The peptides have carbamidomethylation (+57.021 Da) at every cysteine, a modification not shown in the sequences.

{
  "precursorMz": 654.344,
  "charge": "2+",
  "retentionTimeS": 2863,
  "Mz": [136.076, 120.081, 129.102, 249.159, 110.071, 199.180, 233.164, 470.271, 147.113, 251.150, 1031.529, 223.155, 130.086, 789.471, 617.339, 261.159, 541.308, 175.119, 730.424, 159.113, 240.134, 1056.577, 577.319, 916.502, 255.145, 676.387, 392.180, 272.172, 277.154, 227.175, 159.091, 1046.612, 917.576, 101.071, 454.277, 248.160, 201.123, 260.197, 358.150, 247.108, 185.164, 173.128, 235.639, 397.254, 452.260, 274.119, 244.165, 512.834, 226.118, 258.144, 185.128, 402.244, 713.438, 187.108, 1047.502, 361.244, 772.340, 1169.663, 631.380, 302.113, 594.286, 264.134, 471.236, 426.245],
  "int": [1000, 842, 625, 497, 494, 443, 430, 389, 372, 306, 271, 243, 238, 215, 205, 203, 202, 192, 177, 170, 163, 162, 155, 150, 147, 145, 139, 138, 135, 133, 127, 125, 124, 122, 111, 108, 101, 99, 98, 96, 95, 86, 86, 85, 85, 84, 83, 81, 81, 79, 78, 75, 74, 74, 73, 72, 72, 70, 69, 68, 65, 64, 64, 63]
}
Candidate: YLDWIYGHIK
Posterior probability: 99%
Also possible: nothing close
Modifications: none; Elemental formula: C65H90N14O15; Calculated mass: 1306.6710 Da; Bonds covered: 8 of 9; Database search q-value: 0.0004; Residues the ladder does not order: Y1-L2
Assignments: 110.071 is imm H, 129.102 is y1-H2O, 130.086 is y1-NH3, 136.076 is imm Y, 147.113 is y1, 159.091 is imm W, 249.159 is a2, 260.197 is y2, 277.154 is b2, 358.150 is int YGH, 392.180 is b3, 397.254 is y3, 454.277 is y4, 471.236 is int IYGH, 617.339 is y5, 730.424 is y6, 916.502 is y7, 1031.529 is y8

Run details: The proteins underwent trypsin digestion. The peptides were measured on Q Exactive HF-X.